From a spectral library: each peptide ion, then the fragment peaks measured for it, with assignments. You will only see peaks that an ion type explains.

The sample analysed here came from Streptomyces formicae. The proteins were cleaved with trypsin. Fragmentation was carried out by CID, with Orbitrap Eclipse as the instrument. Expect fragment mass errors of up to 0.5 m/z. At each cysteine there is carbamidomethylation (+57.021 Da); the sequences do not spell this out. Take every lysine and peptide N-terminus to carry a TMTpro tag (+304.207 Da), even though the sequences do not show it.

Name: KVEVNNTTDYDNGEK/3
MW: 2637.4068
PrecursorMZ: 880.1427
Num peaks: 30
451.30 25 y1
483.30 22 b3++
532.82 9 b4++
580.28 7 y2
589.86 15 b5++
637.40 25 y3
646.90 23 b6++
697.47 28 b7++
734.40 8 y4-NH3
737.60 8 b1
739.02 11 b8-H2O++
748.01 20 b8++
751.47 61 y4
752.45 12 y4 13C
796.44 9 b9-H2O++
805.45 100 b9++
866.50 33 y5
867.42 10 y5 13C
944.47 51 b11++
965.64 7 b3
1001.54 21 b12++
1029.50 47 y6
1030.04 16 b13++
1064.70 8 b4
1094.53 36 b14++
1144.54 25 y7
1178.80 8 b5
1245.55 29 y8
1246.56 12 y8 13C
1346.68 11 y9
Estimated probability: 0.99

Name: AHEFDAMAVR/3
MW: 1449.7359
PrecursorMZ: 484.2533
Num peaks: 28
175.16 4 y1
257.11 34 b2++ or y2-NH3
321.64 100 b3++
345.16 20 y3
376.23 27 b1
377.16 5 b1 13C
395.35 44 b4++
443.70 7 b5-H2O++
452.72 83 b5++
469.68 9 y8++
476.25 28 y4
477.11 11 y4 13C
478.21 39 parent-H2O+++
488.25 6 b6++
513.27 43 b2
514.29 6 b2 13C
547.29 37 y5
548.25 10 y5 13C
553.67 6 b7++
589.26 14 b8++
614.37 3 a3
642.30 11 b3
662.34 52 y6
663.34 15 y6 13C
809.41 47 y7
810.39 16 y7 13C
938.40 12 y8
939.40 5 y8 13C
Estimated probability: 0.99